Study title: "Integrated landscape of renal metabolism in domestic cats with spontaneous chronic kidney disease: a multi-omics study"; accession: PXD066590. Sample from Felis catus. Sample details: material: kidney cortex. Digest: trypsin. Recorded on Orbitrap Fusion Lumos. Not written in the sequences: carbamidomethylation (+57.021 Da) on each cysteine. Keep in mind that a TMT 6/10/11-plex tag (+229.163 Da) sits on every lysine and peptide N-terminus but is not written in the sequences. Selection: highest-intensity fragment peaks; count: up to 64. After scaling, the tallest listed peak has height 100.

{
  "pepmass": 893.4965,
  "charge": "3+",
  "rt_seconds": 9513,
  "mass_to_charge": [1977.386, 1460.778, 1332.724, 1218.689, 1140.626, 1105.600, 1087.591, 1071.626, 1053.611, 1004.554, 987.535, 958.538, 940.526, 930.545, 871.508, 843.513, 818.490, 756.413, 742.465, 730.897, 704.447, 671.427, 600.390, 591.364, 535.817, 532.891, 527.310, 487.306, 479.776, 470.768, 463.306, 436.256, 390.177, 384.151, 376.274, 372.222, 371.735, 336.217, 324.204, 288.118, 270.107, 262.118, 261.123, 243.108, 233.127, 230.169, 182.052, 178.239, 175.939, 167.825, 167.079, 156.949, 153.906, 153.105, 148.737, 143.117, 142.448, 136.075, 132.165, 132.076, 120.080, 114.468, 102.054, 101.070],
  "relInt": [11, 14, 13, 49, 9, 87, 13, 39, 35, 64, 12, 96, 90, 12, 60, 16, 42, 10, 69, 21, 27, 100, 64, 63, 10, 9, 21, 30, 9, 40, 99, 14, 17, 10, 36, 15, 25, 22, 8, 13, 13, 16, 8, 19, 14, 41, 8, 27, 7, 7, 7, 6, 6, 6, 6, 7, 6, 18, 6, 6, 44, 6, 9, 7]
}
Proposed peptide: SGILAAESIFNQLTGENLQSK
Confidence: 99%
Competing matches: -
Modifications: only the fixed ones
Calculated monoisotopic mass: 2677.4692 Da
Error: -0.6 ppm
Intensity explained: 78%
Backbone bonds with an ion: 17 of 20
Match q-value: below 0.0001
Protein: Electron transfer flavoprotein-ubiquinone oxidoreductase (ETFDH, U5Q9M7)
Protein positions: 406-426
Observed mass: 2677.468 Da
Residues whose order the peaks leave open: S1-I3, G15-E16
Annotated peaks:
376.27	y1
463.31	y2
591.36	y3
704.45	y4
818.49	y5
1004.55	y7
1105.60	y8
730.90	y11++
487.31	b3
600.39	b4
671.43	b5
742.47	b6
871.51	b7
958.54	b8
1071.63	b9
1218.69	b10
1332.72	b11
1460.78	b12
987.54	y7-NH3
1087.59	y8-H2O
940.53	b8-H2O
1053.61	b9-H2O
843.51	a7
930.55	a8
243.11	NQ internal
262.12	FN internal
270.11	AES-H2O internal
288.12	AES internal
390.18	FNQ internal
101.07	Q immonium
102.05	E immonium
120.08	F immonium
230.17	whole tag